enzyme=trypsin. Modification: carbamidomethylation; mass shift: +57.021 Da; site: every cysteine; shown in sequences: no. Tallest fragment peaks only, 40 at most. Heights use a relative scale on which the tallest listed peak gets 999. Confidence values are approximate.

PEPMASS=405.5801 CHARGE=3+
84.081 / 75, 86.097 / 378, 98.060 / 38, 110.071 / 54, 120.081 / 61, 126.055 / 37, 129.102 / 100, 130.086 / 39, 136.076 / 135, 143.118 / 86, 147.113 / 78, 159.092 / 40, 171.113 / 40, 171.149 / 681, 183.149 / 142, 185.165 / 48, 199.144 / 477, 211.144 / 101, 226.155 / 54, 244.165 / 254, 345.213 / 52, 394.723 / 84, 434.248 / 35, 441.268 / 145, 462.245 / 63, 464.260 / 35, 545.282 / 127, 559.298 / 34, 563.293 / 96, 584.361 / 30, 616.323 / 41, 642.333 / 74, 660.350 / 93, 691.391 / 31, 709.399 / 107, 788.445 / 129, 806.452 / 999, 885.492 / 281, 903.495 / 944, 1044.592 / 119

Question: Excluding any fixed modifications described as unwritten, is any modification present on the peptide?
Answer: No, none.

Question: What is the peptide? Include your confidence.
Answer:
1) VVIPPGAVHTPK | confident

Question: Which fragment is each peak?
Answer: 84.081 imm. K-NH3, 86.097 imm. L/I, 110.071 imm. H, 129.102 y1-H2O, 130.086 y1-NH3, 143.118 int(AV-CO), 147.113 y1, 171.113 int(AV), 171.149 a2, 183.149 int(IP-CO), 199.144 b2, 211.144 int(IP), 226.155 y2-H2O, 244.165 y2, 345.213 y3, 394.723 y8-H2O²⁺, 462.245 int(PGAVH), 464.260 y4-H2O, 559.298 int(PPGAVH), 563.293 int(PGAVHT), 691.391 y7-H2O, 709.399 y7, 788.445 y8-H2O, 806.452 y8, 885.492 y9-H2O

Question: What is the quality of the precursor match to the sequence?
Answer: With a calculated m/z of 405.5800, the error comes to +0.1 ppm.

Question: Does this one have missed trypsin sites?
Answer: No, none.